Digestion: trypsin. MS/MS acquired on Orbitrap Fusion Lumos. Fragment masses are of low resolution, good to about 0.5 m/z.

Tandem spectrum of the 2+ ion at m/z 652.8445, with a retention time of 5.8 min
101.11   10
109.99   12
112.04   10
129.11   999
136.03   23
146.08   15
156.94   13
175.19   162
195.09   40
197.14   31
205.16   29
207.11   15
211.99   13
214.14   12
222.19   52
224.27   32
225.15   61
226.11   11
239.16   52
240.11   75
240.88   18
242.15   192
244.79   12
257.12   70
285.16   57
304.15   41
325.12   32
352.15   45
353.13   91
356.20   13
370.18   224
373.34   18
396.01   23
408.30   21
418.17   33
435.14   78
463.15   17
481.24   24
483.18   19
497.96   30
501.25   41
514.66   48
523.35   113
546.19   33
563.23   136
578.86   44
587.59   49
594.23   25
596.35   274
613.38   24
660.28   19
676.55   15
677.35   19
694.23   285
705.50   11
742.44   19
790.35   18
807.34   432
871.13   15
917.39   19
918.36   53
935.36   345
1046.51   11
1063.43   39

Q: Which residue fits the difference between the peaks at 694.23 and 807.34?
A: The match is leucine or isoleucine (L/I): gap 113.11, residue mass 113.08.

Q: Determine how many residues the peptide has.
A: Number of residues: 10.

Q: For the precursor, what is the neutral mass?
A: The neutral mass is 1303.674 Da, from (m/z − 1.00728) × 2.

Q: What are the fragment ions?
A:
m/z 175.19: y(1)
m/z 304.15: y(2)
m/z 435.14: y(3)
m/z 563.23: y(4)
m/z 694.23: y(5)
m/z 807.34: y(6)
m/z 935.36: y(7)
m/z 1063.43: y(8)
m/z 596.35: y(9)^2
m/z 242.15: b(2)
m/z 370.18: b(3)
m/z 501.25: b(8)^2
m/z 418.17: y(3)-NH3
m/z 546.19: y(4)-NH3
m/z 918.36: y(7)-NH3
m/z 523.35: y(8)-H2O^2
m/z 224.27: b(2)-H2O
m/z 225.15: b(2)-NH3
m/z 352.15: b(3)-H2O
m/z 353.13: b(3)-NH3
m/z 481.24: b(4)-NH3
m/z 594.23: b(5)-NH3

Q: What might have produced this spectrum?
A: LKQQLMQMER
Confidence in the match: firm, 99%
Alternatives: none close

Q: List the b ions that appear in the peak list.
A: b2, b3 and b8.

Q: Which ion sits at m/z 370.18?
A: That's b(3) at m/z 370.18, in other words the first 3 residues (LKQ), charge 1+.

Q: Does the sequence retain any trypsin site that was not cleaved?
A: Total missed: 1 (after K2).

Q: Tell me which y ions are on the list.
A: y1, y2, y3, y4, y5, y6, y7, y8 and y9.